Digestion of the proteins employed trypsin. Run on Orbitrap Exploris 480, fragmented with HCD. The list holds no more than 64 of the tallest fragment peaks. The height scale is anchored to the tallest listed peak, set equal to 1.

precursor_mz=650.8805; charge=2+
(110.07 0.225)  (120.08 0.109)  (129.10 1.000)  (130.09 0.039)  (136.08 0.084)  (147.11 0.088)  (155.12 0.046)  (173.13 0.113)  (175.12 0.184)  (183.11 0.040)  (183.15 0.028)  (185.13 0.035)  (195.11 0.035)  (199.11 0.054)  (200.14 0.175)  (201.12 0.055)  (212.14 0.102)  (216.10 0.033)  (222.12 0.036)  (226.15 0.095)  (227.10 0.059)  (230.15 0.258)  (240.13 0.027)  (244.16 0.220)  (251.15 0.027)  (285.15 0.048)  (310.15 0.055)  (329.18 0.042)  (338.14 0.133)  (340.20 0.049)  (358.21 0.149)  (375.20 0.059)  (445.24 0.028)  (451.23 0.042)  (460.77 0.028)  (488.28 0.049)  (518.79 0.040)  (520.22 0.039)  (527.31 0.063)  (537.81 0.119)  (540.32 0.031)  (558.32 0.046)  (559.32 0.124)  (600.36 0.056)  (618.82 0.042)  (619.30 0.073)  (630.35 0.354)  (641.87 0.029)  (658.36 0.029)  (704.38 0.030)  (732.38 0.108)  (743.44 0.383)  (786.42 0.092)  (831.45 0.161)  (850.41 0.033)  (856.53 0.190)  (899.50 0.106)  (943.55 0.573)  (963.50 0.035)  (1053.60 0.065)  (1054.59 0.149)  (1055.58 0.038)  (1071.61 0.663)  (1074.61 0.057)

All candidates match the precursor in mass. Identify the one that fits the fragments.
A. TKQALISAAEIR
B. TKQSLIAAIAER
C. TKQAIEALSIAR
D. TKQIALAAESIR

B; TKQSLIAAIAER. b and y ions matched: 8 for A, 14 for B, 6 for C and 6 for D.

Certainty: confident
Fragment assignments: 1071.61 = y10, 943.55 = y9, 743.44 = y7, 630.35 = y6, 230.15 = b2, 856.53 = y8, 175.12 = y1, 358.21 = b3, 1054.59 = y10-NH3, 559.32 = y5, 173.13 = internal-SL-CO, 212.14 = b2-H2O, 1053.60 = y10-H2O, 527.31 = y10-H2O++, 375.20 = y3, 600.36 = y11++, 201.12 = internal-SL, 340.20 = b3-H2O, 488.28 = y4, 558.32 = b5, 329.18 = internal-QSL, 183.11 = internal-SL-H2O, 185.13 = internal-IA, 216.10 = internal-QS, 445.24 = b4